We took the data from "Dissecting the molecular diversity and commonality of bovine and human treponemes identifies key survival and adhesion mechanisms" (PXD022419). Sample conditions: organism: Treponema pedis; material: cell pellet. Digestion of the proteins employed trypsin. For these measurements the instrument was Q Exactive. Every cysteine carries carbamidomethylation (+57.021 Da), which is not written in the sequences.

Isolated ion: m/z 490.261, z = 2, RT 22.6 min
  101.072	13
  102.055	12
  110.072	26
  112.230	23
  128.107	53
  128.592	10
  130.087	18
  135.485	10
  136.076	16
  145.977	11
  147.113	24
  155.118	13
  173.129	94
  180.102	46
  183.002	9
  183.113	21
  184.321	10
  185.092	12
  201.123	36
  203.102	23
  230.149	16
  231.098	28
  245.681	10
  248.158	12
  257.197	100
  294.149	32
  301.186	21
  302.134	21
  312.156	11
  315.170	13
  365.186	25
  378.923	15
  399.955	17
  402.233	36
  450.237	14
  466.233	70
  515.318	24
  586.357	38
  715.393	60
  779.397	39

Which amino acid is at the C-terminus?
Lysine (K).

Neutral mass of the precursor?
978.507 Da, from (m/z − 1.00728) × 2.

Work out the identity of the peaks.
y1 at 147.113, y2 at 294.149, y3 at 365.186, y4 at 466.233, y7 at 779.397, b2 at 201.123, y1-NH3 at 130.087, y2-CH4SO at 230.149, y3-CH4SO at 301.186, y4-CH4SO at 402.233, y5-CH4SO at 515.318, y6-CH4SO at 586.357, b2-H2O at 183.113, b3-H2O at 312.156, a2 at 173.129, internal TEA at 302.134, Imm-E at 102.055

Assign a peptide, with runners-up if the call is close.
VTEALTAM[Oxidation]K - almost certain